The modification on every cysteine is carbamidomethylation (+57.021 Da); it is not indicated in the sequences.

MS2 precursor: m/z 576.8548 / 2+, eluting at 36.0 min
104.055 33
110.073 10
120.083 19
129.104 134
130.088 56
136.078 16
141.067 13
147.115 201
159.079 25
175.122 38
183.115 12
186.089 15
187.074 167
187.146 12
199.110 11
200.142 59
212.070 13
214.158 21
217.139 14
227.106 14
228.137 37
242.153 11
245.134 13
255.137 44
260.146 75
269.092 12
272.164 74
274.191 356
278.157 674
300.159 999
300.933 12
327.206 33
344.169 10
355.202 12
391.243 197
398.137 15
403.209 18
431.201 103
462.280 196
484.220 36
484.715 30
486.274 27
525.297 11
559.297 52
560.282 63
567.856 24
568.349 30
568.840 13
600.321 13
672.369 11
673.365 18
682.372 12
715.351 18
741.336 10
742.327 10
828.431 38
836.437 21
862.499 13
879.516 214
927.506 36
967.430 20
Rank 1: QILVGRPDVR (prob. 0.90)
Modified residues: none
Chemical formula: C50H89N17O14
Calculated mass: 1151.6775 Da
Matched intensity: 15%
Cleavages seen: 4 of 9
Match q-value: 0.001
Source protein: ATP-dependent zinc metalloprotease FtsH (ftsH, A0AAW9K6C1)
Protein positions: 356-365
Measured neutral mass: 1151.695 Da
Peak identities: [(274.191, "y2+"), (879.516, "b8+"), (175.122, "y1+"), (486.274, "y4+"), (214.158, "a2+"), (682.372, "y6-NH3+"), (242.153, "b2+")]
Probable second peptide in the scan: NLVIDNPQNK, charge 2, m/z 577.82; its peaks: y1+ 147.115, b2+ 228.137, b3+ 327.206, y5+ 600.321, y6+ 715.351, y7+ 828.431, y8+ 927.506

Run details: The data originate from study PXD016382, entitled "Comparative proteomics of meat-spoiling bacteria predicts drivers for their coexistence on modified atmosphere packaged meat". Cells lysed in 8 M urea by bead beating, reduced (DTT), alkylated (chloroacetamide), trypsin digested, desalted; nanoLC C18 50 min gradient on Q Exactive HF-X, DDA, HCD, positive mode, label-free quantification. The sample: material: bacterial cells; medium: meat simulation medium; time: exponential growth phase. The digestion used trypsin. Acquisition details: instrument Q Exactive HF-X, fragmentation HCD.